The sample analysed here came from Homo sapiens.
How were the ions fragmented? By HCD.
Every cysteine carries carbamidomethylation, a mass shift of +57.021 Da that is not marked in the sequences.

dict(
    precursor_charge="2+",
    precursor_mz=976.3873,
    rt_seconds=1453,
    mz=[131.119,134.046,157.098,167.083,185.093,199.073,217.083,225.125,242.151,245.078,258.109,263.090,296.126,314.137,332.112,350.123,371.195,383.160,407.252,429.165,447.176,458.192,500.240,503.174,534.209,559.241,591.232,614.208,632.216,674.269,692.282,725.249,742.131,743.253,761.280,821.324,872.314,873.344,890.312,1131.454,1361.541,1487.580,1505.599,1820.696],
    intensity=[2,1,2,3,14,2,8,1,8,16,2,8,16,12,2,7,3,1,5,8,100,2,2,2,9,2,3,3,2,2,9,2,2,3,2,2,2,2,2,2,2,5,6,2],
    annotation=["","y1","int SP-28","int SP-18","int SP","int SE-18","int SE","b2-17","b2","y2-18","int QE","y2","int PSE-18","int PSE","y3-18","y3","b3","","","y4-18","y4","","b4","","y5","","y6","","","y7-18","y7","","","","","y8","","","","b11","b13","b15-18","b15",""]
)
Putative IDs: {"LQEEGGGSDEEETGSPSED": "near certain"}
Modified residues: none; Calculated mass: 1950.7450 Da; Intensity explained: 89%; Protein: Periodic tryptophan protein 1 homolog (PWP1, Q13610); Location: 43-61; Organism: Homo sapiens; Order taken from the database: L1-Q2, G5-E11